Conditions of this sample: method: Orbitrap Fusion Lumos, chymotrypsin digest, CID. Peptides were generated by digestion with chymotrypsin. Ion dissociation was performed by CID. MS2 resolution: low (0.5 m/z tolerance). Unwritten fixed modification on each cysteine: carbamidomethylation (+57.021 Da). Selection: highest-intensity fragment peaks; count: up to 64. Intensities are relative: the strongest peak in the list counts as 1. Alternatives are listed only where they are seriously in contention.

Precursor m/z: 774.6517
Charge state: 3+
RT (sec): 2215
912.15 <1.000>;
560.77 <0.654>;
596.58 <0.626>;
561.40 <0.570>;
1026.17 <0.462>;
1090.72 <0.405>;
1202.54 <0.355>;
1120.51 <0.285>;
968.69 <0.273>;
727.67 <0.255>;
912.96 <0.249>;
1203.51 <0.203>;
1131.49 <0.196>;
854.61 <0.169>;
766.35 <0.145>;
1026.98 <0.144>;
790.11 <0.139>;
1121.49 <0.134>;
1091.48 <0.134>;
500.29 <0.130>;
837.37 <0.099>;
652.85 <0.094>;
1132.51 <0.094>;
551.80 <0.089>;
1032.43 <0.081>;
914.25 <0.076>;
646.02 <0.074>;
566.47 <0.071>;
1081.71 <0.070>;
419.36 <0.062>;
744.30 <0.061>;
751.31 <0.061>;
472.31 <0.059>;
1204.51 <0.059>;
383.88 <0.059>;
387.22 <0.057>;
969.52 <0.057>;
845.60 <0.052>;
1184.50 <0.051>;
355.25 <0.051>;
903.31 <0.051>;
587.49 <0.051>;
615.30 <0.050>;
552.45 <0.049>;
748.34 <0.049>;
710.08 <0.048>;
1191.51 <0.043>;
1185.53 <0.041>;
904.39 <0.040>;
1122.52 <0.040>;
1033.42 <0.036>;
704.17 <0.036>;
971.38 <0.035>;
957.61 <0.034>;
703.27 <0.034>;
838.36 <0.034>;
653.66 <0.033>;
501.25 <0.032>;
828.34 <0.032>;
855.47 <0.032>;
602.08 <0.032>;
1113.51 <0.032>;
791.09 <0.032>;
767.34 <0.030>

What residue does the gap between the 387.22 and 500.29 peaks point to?
Difference 113.07, in line with leucine or isoleucine (L/I) (residue mass 113.08).

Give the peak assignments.
766.35 y6, 837.37 y7 +A, 1120.51 y10 +PGE, 560.77 y10++, 1191.51 y11 +A, 596.58 y11++, 710.08 y13++ +QV, 790.11 y14++ +C, 854.61 y15++ +E, 912.15 y16++ +D, 968.69 y17++ +I, 1026.17 y18++ +D, 1090.72 y19++ +E, 727.67 y19+++, 387.22 b4, 500.29 b5 +I, 615.30 b6 +D, 744.30 b7 +E, 1032.43 b9 +CQ, 1131.49 b10 +V, 566.47 b10++, 1202.54 b11 +A, 748.34 y6-H2O, 551.80 y10-H2O++, 1113.51 b10-H2O, 1184.50 b11-H2O, 472.31 a5, 501.25 b5 iso1, 767.34 y6 iso1, 838.36 y7 iso1, 1033.42 b9 iso1, 1121.49 y10 iso1, 1132.51 b10 iso1, 1203.51 b11 iso1

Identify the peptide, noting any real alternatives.
AAEDIDECQVAPGEAPTCDHH
Estimated confidence: 0.99